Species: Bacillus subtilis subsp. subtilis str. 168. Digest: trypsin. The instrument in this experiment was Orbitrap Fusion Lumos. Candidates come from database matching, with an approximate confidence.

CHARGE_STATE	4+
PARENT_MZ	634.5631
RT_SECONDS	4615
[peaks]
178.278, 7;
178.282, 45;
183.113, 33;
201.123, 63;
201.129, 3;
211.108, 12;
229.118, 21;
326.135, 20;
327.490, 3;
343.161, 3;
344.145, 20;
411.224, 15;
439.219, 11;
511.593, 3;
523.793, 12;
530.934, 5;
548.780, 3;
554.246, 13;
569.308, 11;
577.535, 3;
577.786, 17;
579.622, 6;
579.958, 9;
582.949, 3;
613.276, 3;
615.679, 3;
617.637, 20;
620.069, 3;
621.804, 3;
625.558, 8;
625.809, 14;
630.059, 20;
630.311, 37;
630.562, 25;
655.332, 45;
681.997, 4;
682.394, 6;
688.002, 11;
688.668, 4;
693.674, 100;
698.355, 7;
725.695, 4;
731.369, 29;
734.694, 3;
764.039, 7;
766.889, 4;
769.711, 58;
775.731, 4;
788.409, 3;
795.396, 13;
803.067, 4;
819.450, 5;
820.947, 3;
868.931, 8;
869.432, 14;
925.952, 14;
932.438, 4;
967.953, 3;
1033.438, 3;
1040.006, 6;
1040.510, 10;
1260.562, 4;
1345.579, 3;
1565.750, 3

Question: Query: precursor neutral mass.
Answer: (m/z − 1.00728) × 4 = 2534.223 Da.

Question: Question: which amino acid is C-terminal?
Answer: Lysine, symbol K.

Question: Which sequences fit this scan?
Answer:
1. EVDLDLNFGHAYDVQHIFQFK [0.99]

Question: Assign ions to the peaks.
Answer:
mz,ion
201.123,a2
211.108,b2-H2O
229.118,b2
326.135,b3-H2O
343.161,int. DLN
344.145,b3
439.219,b4-H2O
511.593,y12^3
523.793,y8^2
548.780,y18^4
554.246,b5-H2O
569.308,y4
577.535,y19^4
579.622,y14^3
579.958,y14^3 isotope
617.637,y15^3
630.059,precursor-H2O^4
630.311,precursor-NH3^4
630.562,precursor-NH3^4 isotope
655.332,y16^3
682.394,y5
693.674,y17^3
698.355,y11^2
731.369,y18^3
766.889,y12^2
769.711,y19^3
795.396,y13^2
819.450,y6
868.931,y14^2
869.432,y14^2 isotope
925.952,y15^2
1040.006,y17^2
1040.510,y17^2 isotope